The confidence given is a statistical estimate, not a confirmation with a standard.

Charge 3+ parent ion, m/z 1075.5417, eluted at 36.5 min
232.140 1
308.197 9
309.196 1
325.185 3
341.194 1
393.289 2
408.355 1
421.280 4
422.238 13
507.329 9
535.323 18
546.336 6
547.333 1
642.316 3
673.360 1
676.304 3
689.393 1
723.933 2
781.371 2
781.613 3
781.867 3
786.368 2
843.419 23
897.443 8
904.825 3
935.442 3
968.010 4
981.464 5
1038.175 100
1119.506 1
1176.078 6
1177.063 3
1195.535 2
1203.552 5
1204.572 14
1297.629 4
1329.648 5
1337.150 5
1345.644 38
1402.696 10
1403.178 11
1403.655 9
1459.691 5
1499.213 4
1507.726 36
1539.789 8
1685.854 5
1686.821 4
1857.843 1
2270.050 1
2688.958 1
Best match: IPPLNPGQGPGPNKGDTRGPPNHHLGPMSER (strong)
Modified residues: none | Molecular formula: C138H218N46O42S | Intensity explained: 51% | Backbone bonds with an ion: 10 of 30 | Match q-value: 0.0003 | From protein: pre-mRNA 3' end processing protein WDR33 (Wdr33, Q8K4P0) | Observed mass: 3223.603 Da | Stretches of unproven order: I1-P2, P6-G7, P10-K14, G15-D16, T17-L25, G26-R31
Fragment annotation: 676.304 = y6, 1685.854 = y15, 843.419 = y15^2, 1857.843 = y17 +GD, 1176.078 = y22^2, 1204.572 = y23^2 +G, 1345.644 = y26^2 +PGQ, 1402.696 = y27^2 +N, 1507.726 = y29^2 +PL, 308.197 = b3 +IPP, 421.280 = b4 +L, 535.323 = b5 +N, 689.393 = b7 +PG, 1539.789 = b16, 1337.150 = y26-NH3^2, 1499.213 = y29-NH3^2, 507.329 = a5, 325.185 = internal PLN, 422.238 = internal PPLN

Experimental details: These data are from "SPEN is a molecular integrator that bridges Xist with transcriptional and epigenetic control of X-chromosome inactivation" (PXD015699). Sampled organism(s): Mus musculus. Enzyme: trypsin. Instrument: Q Exactive HF-X; fragmentation: HCD.